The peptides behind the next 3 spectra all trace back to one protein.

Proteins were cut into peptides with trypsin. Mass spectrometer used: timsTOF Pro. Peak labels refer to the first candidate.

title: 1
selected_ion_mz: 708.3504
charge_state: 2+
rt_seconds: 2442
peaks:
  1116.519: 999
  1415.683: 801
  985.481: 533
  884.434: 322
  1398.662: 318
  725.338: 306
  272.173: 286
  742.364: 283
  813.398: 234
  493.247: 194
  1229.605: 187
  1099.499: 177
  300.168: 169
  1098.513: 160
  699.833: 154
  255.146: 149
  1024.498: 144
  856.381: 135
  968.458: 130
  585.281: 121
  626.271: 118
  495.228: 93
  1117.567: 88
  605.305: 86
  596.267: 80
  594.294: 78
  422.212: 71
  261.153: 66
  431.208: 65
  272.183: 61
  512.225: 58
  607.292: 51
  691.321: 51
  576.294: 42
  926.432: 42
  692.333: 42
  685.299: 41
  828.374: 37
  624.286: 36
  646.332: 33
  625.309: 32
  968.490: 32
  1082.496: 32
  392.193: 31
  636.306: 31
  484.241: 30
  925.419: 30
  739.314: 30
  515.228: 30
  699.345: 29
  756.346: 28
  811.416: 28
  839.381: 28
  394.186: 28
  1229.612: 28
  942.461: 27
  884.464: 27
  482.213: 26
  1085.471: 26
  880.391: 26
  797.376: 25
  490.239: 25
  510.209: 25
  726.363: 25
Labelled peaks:
- 261.15: y2
- 392.19: y3
- 605.31: y5
- 742.36: y6
- 813.40: y7
- 884.43: y8
- 985.48: y9
- 493.25: y9++
- 1116.52: y10
- 1229.61: y11
- 300.17: b2
- 431.21: b3
- 925.42: b8
- 1024.50: b9
- 725.34: y6-NH3
- 968.46: y9-NH3
- 484.24: y9-H2O++
- 1098.51: y10-H2O
- 1099.50: y10-NH3
- 585.28: b5-H2O
- 272.17: a2
- 699.35: p-H2O++
- 699.83: p-NH3++
- 1415.68: p
- 422.21: int AHNV
- 482.21: int HNVM
Assignment: WIMTAAHNVMNK - 0.99

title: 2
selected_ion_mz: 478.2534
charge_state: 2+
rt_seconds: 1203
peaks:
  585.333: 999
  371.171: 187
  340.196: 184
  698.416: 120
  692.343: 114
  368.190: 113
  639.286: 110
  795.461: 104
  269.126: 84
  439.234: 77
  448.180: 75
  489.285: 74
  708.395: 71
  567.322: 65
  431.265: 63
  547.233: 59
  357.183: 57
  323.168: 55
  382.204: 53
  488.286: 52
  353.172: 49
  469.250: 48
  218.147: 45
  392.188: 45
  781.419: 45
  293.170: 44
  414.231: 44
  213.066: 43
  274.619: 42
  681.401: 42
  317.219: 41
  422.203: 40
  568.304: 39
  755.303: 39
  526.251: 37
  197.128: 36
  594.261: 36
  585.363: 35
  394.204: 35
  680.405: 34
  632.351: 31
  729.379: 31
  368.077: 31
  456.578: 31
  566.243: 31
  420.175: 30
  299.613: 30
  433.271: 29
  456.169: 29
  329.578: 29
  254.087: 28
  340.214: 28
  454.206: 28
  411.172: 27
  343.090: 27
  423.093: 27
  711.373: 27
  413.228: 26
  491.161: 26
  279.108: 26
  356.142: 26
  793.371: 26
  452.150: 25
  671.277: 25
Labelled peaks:
- 218.15: y2
- 317.22: y3
- 431.27: y4
- 488.29: y5
- 585.33: y6
- 293.17: y6++
- 698.42: y7
- 795.46: y8
- 371.17: b3
- 639.29: b6
- 414.23: y4-NH3
- 568.30: y6-NH3
- 681.40: y7-NH3
- 469.25: p-H2O++
- 368.19: int PGNV
- 382.20: int LPGN
Assignment: C[+57.0215]PLPGNVAK - 0.99

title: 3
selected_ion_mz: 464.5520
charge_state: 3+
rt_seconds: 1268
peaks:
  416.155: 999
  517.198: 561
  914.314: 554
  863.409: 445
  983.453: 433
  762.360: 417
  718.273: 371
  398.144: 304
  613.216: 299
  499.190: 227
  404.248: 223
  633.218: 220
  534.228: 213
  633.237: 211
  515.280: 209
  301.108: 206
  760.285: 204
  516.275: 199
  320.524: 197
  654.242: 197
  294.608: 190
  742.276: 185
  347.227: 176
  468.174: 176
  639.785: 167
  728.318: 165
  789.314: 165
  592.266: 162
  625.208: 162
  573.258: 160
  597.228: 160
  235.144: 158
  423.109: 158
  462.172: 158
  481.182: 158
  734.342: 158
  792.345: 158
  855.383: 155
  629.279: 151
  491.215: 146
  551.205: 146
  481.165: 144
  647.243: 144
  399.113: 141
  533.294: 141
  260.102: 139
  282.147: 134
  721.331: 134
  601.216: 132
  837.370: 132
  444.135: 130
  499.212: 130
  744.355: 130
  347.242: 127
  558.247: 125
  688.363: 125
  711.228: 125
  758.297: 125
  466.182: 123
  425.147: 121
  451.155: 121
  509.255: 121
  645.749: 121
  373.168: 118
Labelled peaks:
- 347.23: y3
- 404.25: y4
- 533.29: y5
- 762.36: y7
- 863.41: y8
- 639.79: y11++
- 373.17: b6++
- 515.28: y5-H2O
- 516.28: y5-NH3
- 744.36: y7-H2O
- 983.45: y9-NH3
- 573.26: y10-H2O++
- 416.16: int DYH
Assignment: LDYHTDNEGLSK - 0.99

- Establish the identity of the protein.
  Vitamin K-dependent protein C (c1r, A0A8C9YN25, Sander lucioperca).

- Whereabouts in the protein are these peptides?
  LDYHTDNEGLSK (312-323), CPLPGNVAK (336-344), WIMTAAHNVMNK (516-527).

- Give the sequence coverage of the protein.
  covered=33; length=730 residues; coverage=5%